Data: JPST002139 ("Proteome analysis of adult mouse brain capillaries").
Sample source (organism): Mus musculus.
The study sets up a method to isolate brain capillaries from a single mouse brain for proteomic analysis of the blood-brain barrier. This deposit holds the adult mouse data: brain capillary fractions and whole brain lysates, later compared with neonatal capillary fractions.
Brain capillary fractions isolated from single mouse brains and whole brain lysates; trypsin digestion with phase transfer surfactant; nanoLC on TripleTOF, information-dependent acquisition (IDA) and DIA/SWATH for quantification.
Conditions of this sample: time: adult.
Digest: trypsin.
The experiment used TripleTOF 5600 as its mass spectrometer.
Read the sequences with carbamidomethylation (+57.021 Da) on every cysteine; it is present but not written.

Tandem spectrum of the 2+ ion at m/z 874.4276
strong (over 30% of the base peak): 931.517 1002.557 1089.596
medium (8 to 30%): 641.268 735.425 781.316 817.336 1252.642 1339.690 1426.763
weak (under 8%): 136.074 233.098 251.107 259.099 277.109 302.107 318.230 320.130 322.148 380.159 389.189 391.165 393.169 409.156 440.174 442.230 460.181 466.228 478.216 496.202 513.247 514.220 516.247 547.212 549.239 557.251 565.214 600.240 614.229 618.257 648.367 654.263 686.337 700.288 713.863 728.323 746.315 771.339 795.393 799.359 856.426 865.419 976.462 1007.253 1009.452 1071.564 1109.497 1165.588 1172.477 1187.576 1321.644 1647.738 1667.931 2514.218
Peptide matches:
1) SAYSSYSAPVSSSLSVR: 99%
Molecular formula: C75H118N20O28; Calculated monoisotopic mass: 1746.8424 Da; Error: -1.0 ppm; Share of listed intensity explained: 57%; Bonds covered: 8 of 16; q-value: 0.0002; Source protein: Neurofilament light polypeptide (Nefl, P08551); Location: 38-54; Organism: Mus musculus
Ions assigned:
931.517,y(9)
1089.596,y(11)
1002.557,y(10)
1252.642,y(12)
1339.690,y(13)
817.336,b(8)
391.165,b(4)-H2O
136.074,Y immonium
795.393,y(15) 2+
865.419,p-H2O 2+
713.863,y(14) 2+
496.202,b(5)
648.367,y(6)
1071.564,y(11)-H2O